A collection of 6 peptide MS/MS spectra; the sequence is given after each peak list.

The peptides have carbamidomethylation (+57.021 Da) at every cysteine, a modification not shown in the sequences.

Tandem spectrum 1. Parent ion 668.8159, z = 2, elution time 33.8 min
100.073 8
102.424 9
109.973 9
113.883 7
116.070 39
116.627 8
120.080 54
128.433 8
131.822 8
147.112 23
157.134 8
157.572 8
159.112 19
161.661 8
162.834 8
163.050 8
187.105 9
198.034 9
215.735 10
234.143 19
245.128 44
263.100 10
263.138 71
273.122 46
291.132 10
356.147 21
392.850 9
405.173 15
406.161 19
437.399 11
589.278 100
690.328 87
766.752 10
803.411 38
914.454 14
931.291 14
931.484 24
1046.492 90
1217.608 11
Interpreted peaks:
ion	m/z
y1	147.11
y2	234.14
y5	589.28
y6	690.33
y7	803.41
y8	931.48
y9	1046.49
b2	291.13
b3	406.16
y8-NH3	914.45
b2-H2O	273.12
a1	116.07
a2	263.14
internal-FD	263.10
imm F	120.08
Plausible peptides:
#1 (+42.01)-TFDQLTPEESK, very high, 99%
Mass error: -1.6 ppm; Intensity explained: 70%; Bond coverage: 7 of 10; Protein: Calumenin (CALU, O43852); Position in protein: 60-70; Species: Homo sapiens; Neutral mass: 1335.617 Da; Residues whose order the peaks leave open: T1-F2, P7-E9

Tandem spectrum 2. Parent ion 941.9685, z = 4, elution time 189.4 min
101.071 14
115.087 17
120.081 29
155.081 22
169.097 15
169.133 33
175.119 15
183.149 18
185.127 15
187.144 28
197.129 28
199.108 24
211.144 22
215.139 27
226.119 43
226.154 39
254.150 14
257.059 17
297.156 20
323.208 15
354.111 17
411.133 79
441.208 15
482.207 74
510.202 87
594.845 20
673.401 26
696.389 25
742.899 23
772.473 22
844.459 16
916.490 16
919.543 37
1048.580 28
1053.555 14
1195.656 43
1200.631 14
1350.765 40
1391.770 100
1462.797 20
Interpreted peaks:
ion	m/z
y5	673.40
y6	772.47
y7	919.54
y8	1048.58
y9	1195.66
y11	1391.77
y11++	696.39
y12	1462.80
y14++	844.46
y16++	916.49
internal-PGV	254.15
internal-PQA	297.16
imm Q	101.07
imm F	120.08
Plausible peptides:
#1 CPPGVVPACHNSKDTVTISGPQAPVFEFVEQLRK, high, 90%
Mass error: -9.7 ppm; Intensity explained: 35%; Bond coverage: 9 of 33; Protein: Fatty acid synthase (FASN, P49327); Position in protein: 634-667; Species: Homo sapiens; Neutral mass: 3763.845 Da; Residues whose order the peaks leave open: C1-I18, S19-G20, P21-Q22, P24-V25, E30-K34

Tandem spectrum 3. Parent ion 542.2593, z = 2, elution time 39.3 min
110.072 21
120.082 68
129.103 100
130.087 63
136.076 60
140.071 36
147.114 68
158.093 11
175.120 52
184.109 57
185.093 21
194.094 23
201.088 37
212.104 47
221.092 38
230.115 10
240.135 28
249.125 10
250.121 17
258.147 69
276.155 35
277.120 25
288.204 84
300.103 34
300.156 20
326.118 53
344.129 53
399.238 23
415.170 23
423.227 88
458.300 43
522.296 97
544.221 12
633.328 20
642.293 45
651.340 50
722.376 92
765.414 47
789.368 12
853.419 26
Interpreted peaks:
ion	m/z
y1	147.11
y2	276.16
y3	423.23
y4	522.30
y5	651.34
y6	722.38
y7	853.42
b2	230.12
y1-H2O	129.10
y1-NH3	130.09
y2-H2O	258.15
y5-H2O	633.33
b2-H2O	212.10
b3-NH3	344.13
b4-NH3	415.17
b6-H2O	642.29
b7-H2O	789.37
internal-AE	201.09
internal-FE-CO	249.13
internal-FE	277.12
internal-AEV	300.16
imm F	120.08
Plausible peptides:
#1 QTMAEVFEK picked at isotope +1, high, 90%
Intensity explained: 62%; Bond coverage: 7 of 8; Protein: Translocation protein SEC63 homolog (SEC63, Q9UGP8); Position in protein: 477-485; Species: Homo sapiens; Neutral mass: 1082.504 Da (M+1 peak); Residues whose order the peaks leave open: Q1-T2

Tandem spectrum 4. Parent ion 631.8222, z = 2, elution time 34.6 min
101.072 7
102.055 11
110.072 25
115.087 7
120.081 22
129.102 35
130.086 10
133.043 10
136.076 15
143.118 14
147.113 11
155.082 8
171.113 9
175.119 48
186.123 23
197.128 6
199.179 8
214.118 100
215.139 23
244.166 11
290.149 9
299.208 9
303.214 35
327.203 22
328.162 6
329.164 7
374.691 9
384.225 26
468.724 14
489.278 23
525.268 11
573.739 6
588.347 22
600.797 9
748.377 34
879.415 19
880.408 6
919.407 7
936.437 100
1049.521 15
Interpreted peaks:
ion	m/z
y1	175.12
y2	303.21
y4	489.28
y5	588.35
y6	748.38
y6++	374.69
y7	879.42
y8	936.44
y8++	468.72
y9	1049.52
y9++	525.27
b2	214.12
b3	327.20
b4	384.23
y8-NH3	919.41
a2	186.12
a3	299.21
internal-LG-CO	143.12
internal-LG	171.11
imm E	102.06
imm C(cam)	133.04
Plausible peptides:
#1 (+43.01)-GLLGMCVGEKR, very high, 99%
Mass error: +2.2 ppm; Intensity explained: 71%; Bond coverage: 8 of 10; Protein: Peptidyl-prolyl cis-trans isomerase FKBP9 (FKBP9, O95302); Position in protein: 209-219; Species: Homo sapiens; Neutral mass: 1261.630 Da; Residues whose order the peaks leave open: G1-L2, G8-E9

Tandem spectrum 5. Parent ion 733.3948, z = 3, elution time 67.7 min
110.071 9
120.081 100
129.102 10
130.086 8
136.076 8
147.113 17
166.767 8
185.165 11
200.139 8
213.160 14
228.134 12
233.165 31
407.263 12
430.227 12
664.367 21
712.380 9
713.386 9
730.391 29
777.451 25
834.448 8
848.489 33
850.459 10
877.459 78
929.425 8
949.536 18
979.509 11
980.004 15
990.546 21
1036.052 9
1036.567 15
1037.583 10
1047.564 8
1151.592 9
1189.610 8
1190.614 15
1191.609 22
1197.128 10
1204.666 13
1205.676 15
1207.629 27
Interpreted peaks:
ion	m/z
y1	147.11
y3	407.26
y5	664.37
y6	777.45
y7	848.49
y8	949.54
y9	1036.57
y11	1207.63
y1-H2O	129.10
y1-NH3	130.09
y11-H2O	1189.61
y11-NH3	1190.61
imm F	120.08
y11-NH3 isotope	1191.61
Plausible peptides:
#1 (+42.01)-GLKMASTFIGNSTAIQELFK, high, 90%
Mass error: +7.9 ppm; Intensity explained: 46%; Bond coverage: 8 of 19; Protein: Tubulin beta-6 chain (TUBB6, Q9BUF5); Position in protein: 360-379; Species: Homo sapiens; Neutral mass: 2197.163 Da; Residues whose order the peaks leave open: G1-I9, G10-N11, Q16-E17, L18-F19

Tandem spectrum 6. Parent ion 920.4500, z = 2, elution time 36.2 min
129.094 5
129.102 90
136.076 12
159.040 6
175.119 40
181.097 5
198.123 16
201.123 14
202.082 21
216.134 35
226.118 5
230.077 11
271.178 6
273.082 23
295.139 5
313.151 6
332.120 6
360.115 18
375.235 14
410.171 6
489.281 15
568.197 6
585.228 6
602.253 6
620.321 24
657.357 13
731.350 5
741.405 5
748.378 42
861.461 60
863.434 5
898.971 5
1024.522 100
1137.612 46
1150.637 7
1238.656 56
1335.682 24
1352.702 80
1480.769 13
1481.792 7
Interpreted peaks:
ion	m/z
y1	175.12
y3	375.24
y4	489.28
y5	620.32
y6	748.38
y7	861.46
y8	1024.52
y9	1137.61
y10	1238.66
y11	1352.70
b1	159.04
b2	273.08
b3	360.12
b5	602.25
y2-NH3	271.18
y6-NH3	731.35
y11-NH3	1335.68
b5-NH3	585.23
a3	332.12
internal-SK-H2O	198.12
internal-SL	201.12
internal-NS	202.08
internal-SK	216.13
imm Y	136.08
Plausible peptides:
#1 (+43.01)-DNSKNTLYLQMNSLR, high, 90%
Mass error: -4.9 ppm; Intensity explained: 78%; Bond coverage: 13 of 14; Neutral mass: 1838.885 Da; Residues whose order the peaks leave open: S13-L14

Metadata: Sampled organism(s): Homo sapiens. Enzyme: trypsin. Fragmented using HCD.